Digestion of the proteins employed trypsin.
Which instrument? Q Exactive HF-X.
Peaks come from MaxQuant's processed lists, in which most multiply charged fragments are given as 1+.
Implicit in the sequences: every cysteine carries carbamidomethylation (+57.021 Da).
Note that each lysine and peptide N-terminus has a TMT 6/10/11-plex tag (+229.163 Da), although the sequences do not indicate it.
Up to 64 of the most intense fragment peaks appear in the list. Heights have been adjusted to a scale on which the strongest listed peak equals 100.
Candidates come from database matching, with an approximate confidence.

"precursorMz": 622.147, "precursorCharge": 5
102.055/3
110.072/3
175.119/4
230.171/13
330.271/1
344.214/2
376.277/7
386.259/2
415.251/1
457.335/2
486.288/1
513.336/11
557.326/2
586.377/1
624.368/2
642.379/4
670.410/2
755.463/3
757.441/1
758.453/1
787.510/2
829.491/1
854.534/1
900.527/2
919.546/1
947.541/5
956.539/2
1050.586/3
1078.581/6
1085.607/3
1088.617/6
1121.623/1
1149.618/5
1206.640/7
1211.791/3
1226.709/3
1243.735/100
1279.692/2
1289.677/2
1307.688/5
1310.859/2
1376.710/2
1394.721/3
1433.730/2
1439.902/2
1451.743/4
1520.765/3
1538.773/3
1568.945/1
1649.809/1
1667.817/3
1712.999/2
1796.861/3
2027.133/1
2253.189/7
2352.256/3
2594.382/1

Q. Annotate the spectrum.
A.
  376.28 y1
  513.34 y2
  642.38 y3
  755.46 y4
  854.53 y5
  1211.79 y6
  1310.86 y7
  1439.90 y8
  1568.95 y9
  1713.00 y11
  900.53 y12++
  787.51 b3
  947.54 b4
  1078.58 b5
  1149.62 b6
  1206.64 b7
  1307.69 b8
  1394.72 b9
  1451.74 b10
  1538.77 b11
  1667.82 b12
  1796.86 b13
  2253.19 b15
  2352.26 b16
  2594.38 b18
  624.37 y3-H2O
  1289.68 b8-H2O
  1376.71 b9-H2O
  1433.73 b10-H2O
  1520.77 b11-H2O
  1649.81 b12-H2O
  919.55 a4
  1050.59 a5
  1121.62 a6
  1279.69 a8
  457.34 int(VK)
  586.38 int(EVK)
  102.06 imm(E)
  110.07 imm(H)
  230.17 whole tag

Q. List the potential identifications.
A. AKECMAGTSGSEEVKVLEHK - confident, 99%

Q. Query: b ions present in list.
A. b3, b4, b5, b6, b7, b8, b9, b10, b11, b12, b13, b15, b16 and b18.

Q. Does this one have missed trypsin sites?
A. It contains 2, located after K2 and K15.